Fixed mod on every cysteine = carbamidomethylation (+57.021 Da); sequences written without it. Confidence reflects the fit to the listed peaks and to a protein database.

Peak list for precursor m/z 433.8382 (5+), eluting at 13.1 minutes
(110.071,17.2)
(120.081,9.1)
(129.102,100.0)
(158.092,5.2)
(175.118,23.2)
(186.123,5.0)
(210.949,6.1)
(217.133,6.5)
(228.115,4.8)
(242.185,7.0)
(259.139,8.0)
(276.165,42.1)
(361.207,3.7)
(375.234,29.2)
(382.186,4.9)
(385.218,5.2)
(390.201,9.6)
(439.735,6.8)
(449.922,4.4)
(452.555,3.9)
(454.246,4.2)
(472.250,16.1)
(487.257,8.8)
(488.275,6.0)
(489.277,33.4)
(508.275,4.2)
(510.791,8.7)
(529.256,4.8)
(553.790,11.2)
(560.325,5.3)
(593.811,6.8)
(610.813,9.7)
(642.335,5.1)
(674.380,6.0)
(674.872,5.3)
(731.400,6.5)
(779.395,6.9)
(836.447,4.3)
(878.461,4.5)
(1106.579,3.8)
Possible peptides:
* IKPFHFIHVLDNNTNVTR: firm
Molecular formula: C99H153N29O26 | Precursor error: +0.2 ppm | Share of listed intensity explained: 52% | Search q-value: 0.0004 | Protein: Major vault protein alpha (mvpA, P34118) | Protein positions: 10-27 | Species: Dictyostelium discoideum
Explained peaks:
(110.071,17.2) imm(H)
(120.081,9.1) imm(F)
(129.102,100.0) ?
(158.092,5.2) y1-NH3
(175.118,23.2) y1
(186.123,5.0) ?
(210.949,6.1) ?
(217.133,6.5) ?
(228.115,4.8) ?
(242.185,7.0) b2
(259.139,8.0) y2-NH3
(276.165,42.1) y2
(361.207,3.7) ?
(375.234,29.2) y3
(382.186,4.9) int. PFH
(385.218,5.2) ?
(390.201,9.6) ?
(439.735,6.8) ?
(449.922,4.4) b11(3+)
(452.555,3.9) ?
(454.246,4.2) ?
(472.250,16.1) y4-NH3
(487.257,8.8) ?
(488.275,6.0) ?
(489.277,33.4) y4
(508.275,4.2) ?
(510.791,8.7) b8(2+)
(529.256,4.8) int. PFHF
(553.790,11.2) ?
(560.325,5.3) b9(2+)
(593.811,6.8) ?
(610.813,9.7) ?
(642.335,5.1) int. PFHFI
(674.380,6.0) b11(2+)
(674.872,5.3) ?
(731.400,6.5) b12(2+)
(779.395,6.9) int. PFHFIH
(836.447,4.3) ?
(878.461,4.5) ?
(1106.579,3.8) ?

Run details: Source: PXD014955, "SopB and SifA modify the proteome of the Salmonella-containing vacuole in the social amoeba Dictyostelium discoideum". The study covers Dictyostelium discoideum and Salmonella enterica subsp. enterica serovar Typhimurium str. 14028S. Sample details: fraction: gel slice 3. Proteins were cut into peptides with trypsin. The fragmentation method was HCD, and the measurements were made on Q Exactive.